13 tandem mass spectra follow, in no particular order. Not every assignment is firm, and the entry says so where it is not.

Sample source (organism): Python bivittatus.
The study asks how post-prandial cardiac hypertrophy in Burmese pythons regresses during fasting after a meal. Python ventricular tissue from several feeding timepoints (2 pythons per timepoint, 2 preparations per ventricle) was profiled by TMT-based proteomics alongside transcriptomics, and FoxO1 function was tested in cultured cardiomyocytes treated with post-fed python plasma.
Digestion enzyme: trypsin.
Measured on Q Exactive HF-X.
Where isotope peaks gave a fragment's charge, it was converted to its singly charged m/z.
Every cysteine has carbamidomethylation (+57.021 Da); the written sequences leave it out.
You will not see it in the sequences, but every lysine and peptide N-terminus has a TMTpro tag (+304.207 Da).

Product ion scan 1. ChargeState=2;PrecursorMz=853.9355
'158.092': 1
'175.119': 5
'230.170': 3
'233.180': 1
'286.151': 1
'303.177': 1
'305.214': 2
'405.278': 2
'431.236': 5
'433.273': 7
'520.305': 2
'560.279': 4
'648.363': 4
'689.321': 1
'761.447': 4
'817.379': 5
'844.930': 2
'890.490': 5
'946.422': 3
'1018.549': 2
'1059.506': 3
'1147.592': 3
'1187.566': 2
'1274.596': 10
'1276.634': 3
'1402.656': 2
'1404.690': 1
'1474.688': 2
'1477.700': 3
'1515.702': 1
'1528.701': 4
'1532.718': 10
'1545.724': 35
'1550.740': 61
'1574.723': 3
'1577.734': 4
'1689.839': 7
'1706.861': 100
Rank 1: QSQLEQEEQQR [near certain]
PTMs: only the fixed ones
Molecular formula: C63[13C]7H116N20[15N]2O27
Monoisotopic mass: 1705.8556 Da
Mass error: +0.5 ppm
Explained intensity: 57%
Cleavages seen: 10 of 10
Fragment matches:
* 175.119 = y1+
* 303.177 = y2+
* 431.236 = y3+
* 560.279 = y4+
* 689.321 = y5+
* 817.379 = y6+
* 946.422 = y7+
* 1059.506 = y8+
* 1187.566 = y9+
* 1274.596 = y10+
* 433.273 = b1+
* 520.305 = b2+
* 648.363 = b3+
* 761.447 = b4+
* 890.490 = b5+
* 1018.549 = b6+
* 1147.592 = b7+
* 1276.634 = b8+
* 1404.690 = b9+
* 158.092 = y1-NH3+
* 286.151 = y2-NH3+
* 405.278 = a1+
* 844.930 = precursor-H2O++
* 1706.861 = precursor+
* 305.214 = intact tag

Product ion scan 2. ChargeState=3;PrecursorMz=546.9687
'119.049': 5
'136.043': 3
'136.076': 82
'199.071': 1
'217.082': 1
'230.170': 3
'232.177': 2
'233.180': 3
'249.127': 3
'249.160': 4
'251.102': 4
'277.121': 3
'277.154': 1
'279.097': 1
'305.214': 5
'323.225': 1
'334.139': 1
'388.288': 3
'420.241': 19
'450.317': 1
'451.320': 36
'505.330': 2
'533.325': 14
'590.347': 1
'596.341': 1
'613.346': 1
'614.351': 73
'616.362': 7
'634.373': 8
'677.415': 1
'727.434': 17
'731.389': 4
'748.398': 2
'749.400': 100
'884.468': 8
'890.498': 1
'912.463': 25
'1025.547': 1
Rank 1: ISEDSSQHK [very likely]
PTMs: only the fixed ones
Molecular formula: C57[13C]14H117N15[15N]4O24
Monoisotopic mass: 1637.8870 Da
Mass error: -1.7 ppm
Explained intensity: 36%
Cleavages seen: 4 of 8
Fragment matches:
* 451.320 = y1+
* 890.498 = y5+
* 505.330 = b2+
* 634.373 = b3+
* 749.400 = b4+
* 616.362 = b3-H2O+
* 731.389 = b4-H2O+
* 305.214 = intact tag

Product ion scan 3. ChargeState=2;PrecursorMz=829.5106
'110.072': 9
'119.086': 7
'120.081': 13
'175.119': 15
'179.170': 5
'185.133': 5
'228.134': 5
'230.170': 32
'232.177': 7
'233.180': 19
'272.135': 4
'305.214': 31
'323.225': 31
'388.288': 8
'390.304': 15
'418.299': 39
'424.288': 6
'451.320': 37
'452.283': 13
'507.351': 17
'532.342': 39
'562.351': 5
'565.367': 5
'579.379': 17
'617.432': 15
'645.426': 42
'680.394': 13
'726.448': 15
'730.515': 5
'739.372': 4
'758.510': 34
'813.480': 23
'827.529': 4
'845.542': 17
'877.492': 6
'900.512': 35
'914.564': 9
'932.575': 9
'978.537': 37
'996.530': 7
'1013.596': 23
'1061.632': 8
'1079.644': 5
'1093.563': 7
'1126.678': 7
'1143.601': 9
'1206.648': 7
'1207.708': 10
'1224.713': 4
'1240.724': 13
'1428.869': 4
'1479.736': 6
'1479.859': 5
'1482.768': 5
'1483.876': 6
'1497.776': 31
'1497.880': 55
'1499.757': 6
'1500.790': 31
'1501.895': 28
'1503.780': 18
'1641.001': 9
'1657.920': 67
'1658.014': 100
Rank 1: LNILSSFQK [near certain]
PTMs: only the fixed ones
Molecular formula: C64[13C]14H130N14[15N]4O20
Monoisotopic mass: 1657.0060 Da
Mass error: +0.4 ppm
Explained intensity: 51%
Cleavages seen: 8 of 8
Fragment matches:
* 451.320 = y1+
* 579.379 = y2+
* 726.448 = y3+
* 813.480 = y4+
* 900.512 = y5+
* 1013.596 = y6+
* 1126.678 = y7+
* 1240.724 = y8+
* 418.299 = b1+
* 532.342 = b2+
* 645.426 = b3+
* 758.510 = b4+
* 845.542 = b5+
* 932.575 = b6+
* 1079.644 = b7+
* 1207.708 = b8+
* 562.351 = y2-NH3+
* 827.529 = b5-H2O+
* 914.564 = b6-H2O+
* 1061.632 = b7-H2O+
* 390.304 = a1+
* 617.432 = a3+
* 730.515 = a4+
* 1658.014 = precursor+
* 120.081 = imm F
* 305.214 = intact tag

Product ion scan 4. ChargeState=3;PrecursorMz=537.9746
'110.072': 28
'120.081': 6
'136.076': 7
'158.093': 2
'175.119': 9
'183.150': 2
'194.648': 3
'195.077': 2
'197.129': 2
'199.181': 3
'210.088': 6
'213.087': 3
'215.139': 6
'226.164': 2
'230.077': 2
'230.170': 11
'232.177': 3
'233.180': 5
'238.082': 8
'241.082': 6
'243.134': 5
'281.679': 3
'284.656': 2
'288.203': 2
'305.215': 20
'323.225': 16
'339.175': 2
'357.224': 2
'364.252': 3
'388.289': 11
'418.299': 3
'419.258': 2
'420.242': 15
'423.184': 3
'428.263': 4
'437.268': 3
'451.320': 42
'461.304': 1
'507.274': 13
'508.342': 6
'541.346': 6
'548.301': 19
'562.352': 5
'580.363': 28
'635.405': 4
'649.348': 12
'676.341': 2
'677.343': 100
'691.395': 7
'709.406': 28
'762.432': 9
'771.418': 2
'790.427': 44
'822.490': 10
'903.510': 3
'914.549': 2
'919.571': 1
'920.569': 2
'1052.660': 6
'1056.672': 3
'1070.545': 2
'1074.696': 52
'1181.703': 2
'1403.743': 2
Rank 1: DQEIIEEK [near certain]
PTMs: only the fixed ones
Molecular formula: C58[13C]14H120N12[15N]4O24
Monoisotopic mass: 1610.9012 Da
Mass error: +0.4 ppm
Explained intensity: 58%
Cleavages seen: 7 of 7
Fragment matches:
* 451.320 = y1+
* 226.164 = y1++
* 580.363 = y2+
* 709.406 = y3+
* 822.490 = y4+
* 420.242 = b1+
* 548.301 = b2+
* 677.343 = b3+
* 790.427 = b4+
* 903.510 = b5+
* 562.352 = y2-H2O+
* 281.679 = y2-H2O++
* 691.395 = y3-H2O+
* 649.348 = a3+
* 762.432 = a4+
* 215.139 = int. EI-CO
* 243.134 = int. EI
* 305.215 = intact tag

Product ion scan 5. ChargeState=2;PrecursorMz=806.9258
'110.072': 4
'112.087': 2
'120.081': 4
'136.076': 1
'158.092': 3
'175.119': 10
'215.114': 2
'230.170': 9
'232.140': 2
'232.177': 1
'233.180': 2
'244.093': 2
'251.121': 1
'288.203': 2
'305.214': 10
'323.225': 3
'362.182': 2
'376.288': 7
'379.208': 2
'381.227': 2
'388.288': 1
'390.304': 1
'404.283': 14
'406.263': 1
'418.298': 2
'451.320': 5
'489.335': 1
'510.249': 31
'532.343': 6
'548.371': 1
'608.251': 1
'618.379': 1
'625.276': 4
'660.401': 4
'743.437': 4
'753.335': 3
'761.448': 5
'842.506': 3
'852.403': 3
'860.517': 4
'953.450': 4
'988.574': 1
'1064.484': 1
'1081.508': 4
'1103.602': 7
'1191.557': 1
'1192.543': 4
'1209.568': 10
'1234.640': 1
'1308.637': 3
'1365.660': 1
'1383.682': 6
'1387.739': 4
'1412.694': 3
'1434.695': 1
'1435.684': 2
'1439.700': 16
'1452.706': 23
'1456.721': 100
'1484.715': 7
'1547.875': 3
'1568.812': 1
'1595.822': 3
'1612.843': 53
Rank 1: VQQTVQDMFGR [near certain]
PTMs: only the fixed ones
Molecular formula: C63[13C]7H114N18[15N]2O21S
Monoisotopic mass: 1611.8364 Da
Mass error: +0.4 ppm
Explained intensity: 50%
Cleavages seen: 10 of 10
Fragment matches:
* 175.119 = y1+
* 232.140 = y2+
* 379.208 = y3+
* 510.249 = y4+
* 625.276 = y5+
* 753.335 = y6+
* 852.403 = y7+
* 953.450 = y8+
* 1081.508 = y9+
* 1209.568 = y10+
* 404.283 = b1+
* 532.343 = b2+
* 660.401 = b3+
* 761.448 = b4+
* 860.517 = b5+
* 988.574 = b6+
* 1103.602 = b7+
* 1234.640 = b8+
* 158.092 = y1-NH3+
* 215.114 = y2-NH3+
* 362.182 = y3-NH3+
* 608.251 = y5-NH3+
* 1064.484 = y9-NH3+
* 1191.557 = y10-H2O+
* 1192.543 = y10-NH3+
* 743.437 = b4-H2O+
* 842.506 = b5-H2O+
* 376.288 = a1+
* 1612.843 = precursor+
* 112.087 = imm R-NH3
* 120.081 = imm F
* 305.214 = intact tag

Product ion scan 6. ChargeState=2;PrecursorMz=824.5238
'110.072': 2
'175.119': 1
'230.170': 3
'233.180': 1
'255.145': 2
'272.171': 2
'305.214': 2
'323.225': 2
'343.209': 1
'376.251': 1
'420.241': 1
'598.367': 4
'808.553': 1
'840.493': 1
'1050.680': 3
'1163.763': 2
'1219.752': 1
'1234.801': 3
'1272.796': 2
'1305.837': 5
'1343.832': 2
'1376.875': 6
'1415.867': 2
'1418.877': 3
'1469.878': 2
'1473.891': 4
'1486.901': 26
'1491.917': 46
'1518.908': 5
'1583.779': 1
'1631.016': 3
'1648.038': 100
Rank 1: AKLELAAAPR [very likely]
PTMs: only the fixed ones
Molecular formula: C62[13C]14H132N16[15N]4O19
Monoisotopic mass: 1647.0329 Da
Mass error: +0.1 ppm
Explained intensity: 57%
Cleavages seen: 8 of 9
Fragment matches:
* 175.119 = y1+
* 272.171 = y2+
* 343.209 = y3+
* 598.367 = y6+
* 840.493 = y8+
* 1272.796 = y9+
* 376.251 = b1+
* 808.553 = b2+
* 1050.680 = b4+
* 1163.763 = b5+
* 1234.801 = b6+
* 1305.837 = b7+
* 1376.875 = b8+
* 255.145 = y2-NH3+
* 1648.038 = precursor+
* 305.214 = intact tag

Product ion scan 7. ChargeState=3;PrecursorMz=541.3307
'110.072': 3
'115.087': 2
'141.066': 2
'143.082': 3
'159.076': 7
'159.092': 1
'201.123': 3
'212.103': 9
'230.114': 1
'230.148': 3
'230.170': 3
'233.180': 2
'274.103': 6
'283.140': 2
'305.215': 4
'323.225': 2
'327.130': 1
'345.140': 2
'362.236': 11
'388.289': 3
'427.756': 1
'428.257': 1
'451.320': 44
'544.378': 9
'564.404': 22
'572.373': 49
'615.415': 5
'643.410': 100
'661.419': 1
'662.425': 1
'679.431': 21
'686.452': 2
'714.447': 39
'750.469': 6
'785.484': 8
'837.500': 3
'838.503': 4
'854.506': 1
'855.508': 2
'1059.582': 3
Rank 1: GPLAAASADLK [near certain]
PTMs: only the fixed ones
Molecular formula: C60[13C]14H126N14[15N]4O21
Monoisotopic mass: 1620.9696 Da
Mass error: +0.4 ppm
Explained intensity: 91%
Cleavages seen: 9 of 10
Fragment matches:
* 451.320 = y1+
* 564.404 = y2+
* 679.431 = y3+
* 750.469 = y4+
* 837.500 = y5+
* 362.236 = b1+
* 572.373 = b3+
* 643.410 = b4+
* 714.447 = b5+
* 785.484 = b6+
* 661.419 = y3-H2O+
* 854.506 = b7-H2O+
* 544.378 = a3+
* 615.415 = a4+
* 686.452 = a5+
* 115.087 = int. AA-CO
* 141.066 = int. AS-H2O
* 143.082 = int. AA
* 159.076 = int. AS
* 212.103 = int. AAS-H2O
* 230.114 = int. AAS
* 274.103 = int. SAD
* 345.140 = int. ASAD
* 305.215 = intact tag

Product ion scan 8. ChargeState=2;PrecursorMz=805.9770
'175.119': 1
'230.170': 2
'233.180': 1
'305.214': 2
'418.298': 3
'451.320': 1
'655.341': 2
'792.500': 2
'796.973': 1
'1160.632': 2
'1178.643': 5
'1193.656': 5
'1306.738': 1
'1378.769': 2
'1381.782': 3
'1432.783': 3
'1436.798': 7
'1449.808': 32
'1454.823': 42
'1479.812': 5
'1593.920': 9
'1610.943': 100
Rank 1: LGTNEANRK [likely] / INSAEGRQK [long shot]
Fragment matches, assuming the first:
* 451.320 = y1+
* 792.500 = y4+
* 1193.656 = y8+
* 418.298 = b1+
* 1160.632 = b8+
* 796.973 = precursor-H2O++
* 1610.943 = precursor+
* 305.214 = intact tag

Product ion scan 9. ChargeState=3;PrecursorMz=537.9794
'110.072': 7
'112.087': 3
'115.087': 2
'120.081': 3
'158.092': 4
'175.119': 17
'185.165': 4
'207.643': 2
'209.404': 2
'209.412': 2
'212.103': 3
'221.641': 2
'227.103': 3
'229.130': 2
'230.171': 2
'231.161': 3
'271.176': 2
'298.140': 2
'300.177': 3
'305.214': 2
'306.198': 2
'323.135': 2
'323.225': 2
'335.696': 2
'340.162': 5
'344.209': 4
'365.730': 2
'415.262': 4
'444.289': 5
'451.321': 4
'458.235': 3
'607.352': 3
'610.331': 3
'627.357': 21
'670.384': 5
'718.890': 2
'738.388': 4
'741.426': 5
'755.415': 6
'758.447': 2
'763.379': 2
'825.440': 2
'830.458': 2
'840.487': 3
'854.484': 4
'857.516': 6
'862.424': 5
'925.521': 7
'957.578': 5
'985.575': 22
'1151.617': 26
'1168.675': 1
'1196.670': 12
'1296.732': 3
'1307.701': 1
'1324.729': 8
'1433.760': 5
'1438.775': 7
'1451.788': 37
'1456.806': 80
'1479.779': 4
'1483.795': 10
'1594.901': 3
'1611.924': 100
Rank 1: RPEAVQPNQLR [near certain]
PTMs: only the fixed ones
Molecular formula: C63[13C]7H119N21[15N]2O20
Monoisotopic mass: 1610.9177 Da
Mass error: -0.8 ppm
Explained intensity: 57%
Cleavages seen: 8 of 10
Fragment matches:
* 175.119 = y1+
* 627.357 = y5+
* 755.415 = y6+
* 854.484 = y7+
* 925.521 = y8+
* 1151.617 = y10+
* 231.161 = b1++
* 344.209 = b3++
* 758.447 = b4+
* 857.516 = b5+
* 985.575 = b6+
* 1196.670 = b8+
* 1324.729 = b9+
* 158.092 = y1-NH3+
* 271.176 = y2-NH3+
* 610.331 = y5-NH3+
* 738.388 = y6-NH3+
* 670.384 = b3-NH3+
* 335.696 = b3-NH3++
* 741.426 = b4-NH3+
* 840.487 = b5-NH3+
* 1307.701 = b9-NH3+
* 957.578 = a6+
* 1168.675 = a8+
* 1296.732 = a9+
* 1611.924 = precursor+
* 298.140 = int. PEA
* 340.162 = int. QPN
* 112.087 = imm R-NH3
* 305.214 = intact tag

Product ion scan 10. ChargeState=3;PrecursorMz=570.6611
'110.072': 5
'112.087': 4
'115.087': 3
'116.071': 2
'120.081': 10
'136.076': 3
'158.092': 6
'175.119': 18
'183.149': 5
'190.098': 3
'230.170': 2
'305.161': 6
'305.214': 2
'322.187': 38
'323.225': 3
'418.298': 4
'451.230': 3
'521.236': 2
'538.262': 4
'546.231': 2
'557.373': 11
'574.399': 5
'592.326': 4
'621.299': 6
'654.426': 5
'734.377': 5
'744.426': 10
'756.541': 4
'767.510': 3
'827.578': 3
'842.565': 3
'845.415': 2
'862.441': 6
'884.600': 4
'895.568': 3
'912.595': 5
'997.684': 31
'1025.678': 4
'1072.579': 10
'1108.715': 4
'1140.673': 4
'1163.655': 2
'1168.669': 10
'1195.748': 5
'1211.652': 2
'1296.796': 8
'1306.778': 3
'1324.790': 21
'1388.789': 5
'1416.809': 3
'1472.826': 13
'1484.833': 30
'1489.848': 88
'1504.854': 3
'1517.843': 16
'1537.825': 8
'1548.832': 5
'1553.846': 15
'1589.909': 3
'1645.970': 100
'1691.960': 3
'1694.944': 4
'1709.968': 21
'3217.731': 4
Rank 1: IRPIQIM[Oxidation]SEFR [near certain]
PTMs: oxidation on M7
Molecular formula: C70[13C]7H129N19[15N]2O20S
Monoisotopic mass: 1708.9619 Da
Mass error: -0.3 ppm
Explained intensity: 42%
Cleavages seen: 8 of 10
Fragment matches:
* 175.119 = y1+
* 322.187 = y2+
* 451.230 = y3+
* 538.262 = y4+
* 418.298 = b1+
* 574.399 = b2+
* 912.595 = b5+
* 1025.678 = b6+
* 1388.789 = b9+
* 158.092 = y1-NH3+
* 305.161 = y2-NH3+
* 521.236 = y4-NH3+
* 621.299 = y5-CH4SO+
* 862.441 = y7-CH4SO+
* 1072.579 = y9-CH4SO+
* 557.373 = b2-NH3+
* 654.426 = b3-NH3+
* 767.510 = b4-NH3+
* 895.568 = b5-NH3+
* 1108.715 = b7-CH4SO+
* 1195.748 = b8-CH4SO+
* 1324.790 = b9-CH4SO+
* 1517.843 = b10-H2O+
* 884.600 = a5+
* 997.684 = a6+
* 1709.968 = precursor+
* 112.087 = imm R-NH3
* 120.081 = imm F
* 305.214 = intact tag

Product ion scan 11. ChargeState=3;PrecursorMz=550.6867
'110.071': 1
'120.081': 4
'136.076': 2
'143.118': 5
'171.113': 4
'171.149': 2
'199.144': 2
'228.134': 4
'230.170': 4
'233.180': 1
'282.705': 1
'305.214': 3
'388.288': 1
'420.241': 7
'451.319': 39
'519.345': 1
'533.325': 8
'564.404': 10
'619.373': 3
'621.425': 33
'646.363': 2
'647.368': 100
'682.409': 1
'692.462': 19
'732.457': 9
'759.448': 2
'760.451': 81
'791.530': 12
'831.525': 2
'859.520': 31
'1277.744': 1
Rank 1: DLNIVVAGLK [near certain]
PTMs: only the fixed ones
Molecular formula: C63[13C]14H134N14[15N]4O20
Monoisotopic mass: 1649.0373 Da
Mass error: +0.6 ppm
Explained intensity: 95%
Cleavages seen: 9 of 9
Fragment matches:
* 451.319 = y1+
* 564.404 = y2+
* 282.705 = y2++
* 621.425 = y3+
* 692.462 = y4+
* 791.530 = y5+
* 420.241 = b1+
* 533.325 = b2+
* 647.368 = b3+
* 760.451 = b4+
* 859.520 = b5+
* 619.373 = a3+
* 732.457 = a4+
* 831.525 = a5+
* 143.118 = int. VA-CO
* 171.113 = int. VA
* 171.149 = int. VV-CO
* 199.144 = int. VV
* 228.134 = int. LN
* 305.214 = intact tag

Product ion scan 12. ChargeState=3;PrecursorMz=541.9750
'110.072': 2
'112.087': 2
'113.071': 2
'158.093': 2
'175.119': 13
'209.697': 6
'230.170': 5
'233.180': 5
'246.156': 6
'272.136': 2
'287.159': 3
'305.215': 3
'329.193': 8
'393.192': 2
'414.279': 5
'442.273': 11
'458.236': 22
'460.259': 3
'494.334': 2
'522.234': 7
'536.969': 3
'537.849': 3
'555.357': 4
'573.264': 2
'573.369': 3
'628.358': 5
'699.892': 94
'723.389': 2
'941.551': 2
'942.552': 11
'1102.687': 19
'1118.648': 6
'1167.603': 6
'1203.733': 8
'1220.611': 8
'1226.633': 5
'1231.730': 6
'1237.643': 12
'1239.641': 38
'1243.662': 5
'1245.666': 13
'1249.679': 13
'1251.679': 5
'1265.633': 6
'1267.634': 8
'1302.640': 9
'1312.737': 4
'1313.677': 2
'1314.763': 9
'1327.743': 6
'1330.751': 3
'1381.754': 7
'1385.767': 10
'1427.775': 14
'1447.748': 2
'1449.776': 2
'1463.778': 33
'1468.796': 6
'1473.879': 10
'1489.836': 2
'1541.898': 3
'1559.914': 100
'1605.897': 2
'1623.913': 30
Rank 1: HLKDEM[Oxidation]AR [very likely]
PTMs: oxidation on M6
Molecular formula: C57[13C]14H120N16[15N]4O20S
Monoisotopic mass: 1622.9060 Da
Mass error: -1.7 ppm
Explained intensity: 26%
Cleavages seen: 7 of 7
Fragment matches:
* 175.119 = y1+
* 246.156 = y2+
* 393.192 = y3+
* 522.234 = y4+
* 442.273 = b1+
* 555.357 = b2+
* 494.334 = b3++
* 1102.687 = b4+
* 1231.730 = b5+
* 158.093 = y1-NH3+
* 329.193 = y3-CH4SO+
* 458.236 = y4-CH4SO+
* 573.264 = y5-CH4SO+
* 1118.648 = y7-CH4SO+
* 1314.763 = b6-CH4SO+
* 414.279 = a1+
* 1203.733 = a5+
* 1623.913 = precursor+
* 110.072 = imm H
* 112.087 = imm R-NH3
* 305.215 = intact tag

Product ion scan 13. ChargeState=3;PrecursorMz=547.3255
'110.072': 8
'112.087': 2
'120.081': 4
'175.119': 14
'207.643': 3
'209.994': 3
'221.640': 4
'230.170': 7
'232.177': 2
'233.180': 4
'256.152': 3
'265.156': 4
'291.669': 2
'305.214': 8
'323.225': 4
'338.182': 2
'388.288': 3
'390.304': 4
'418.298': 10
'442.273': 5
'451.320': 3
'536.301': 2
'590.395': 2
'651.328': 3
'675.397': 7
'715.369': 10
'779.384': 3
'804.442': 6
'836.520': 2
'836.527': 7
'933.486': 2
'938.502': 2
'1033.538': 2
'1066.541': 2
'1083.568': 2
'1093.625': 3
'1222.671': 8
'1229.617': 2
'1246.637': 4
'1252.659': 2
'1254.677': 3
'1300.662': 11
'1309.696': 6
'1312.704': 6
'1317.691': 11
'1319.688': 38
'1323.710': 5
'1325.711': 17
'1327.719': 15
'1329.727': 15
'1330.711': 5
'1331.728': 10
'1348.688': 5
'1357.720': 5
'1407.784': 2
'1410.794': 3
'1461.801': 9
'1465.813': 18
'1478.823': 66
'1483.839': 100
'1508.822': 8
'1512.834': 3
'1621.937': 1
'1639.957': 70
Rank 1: IEQETQKR [very likely]
PTMs: only the fixed ones
Molecular formula: C58[13C]14H124N16[15N]4O22
Monoisotopic mass: 1638.9550 Da
Mass error: -0.2 ppm
Explained intensity: 24%
Cleavages seen: 6 of 7
Fragment matches:
* 175.119 = y1+
* 836.527 = y4+
* 1093.625 = y6+
* 1222.671 = y7+
* 418.298 = b1+
* 675.397 = b3+
* 804.442 = b4+
* 1033.538 = b6+
* 590.395 = y2-NH3+
* 390.304 = a1+
* 1639.957 = precursor+
* 112.087 = imm R-NH3
* 305.214 = intact tag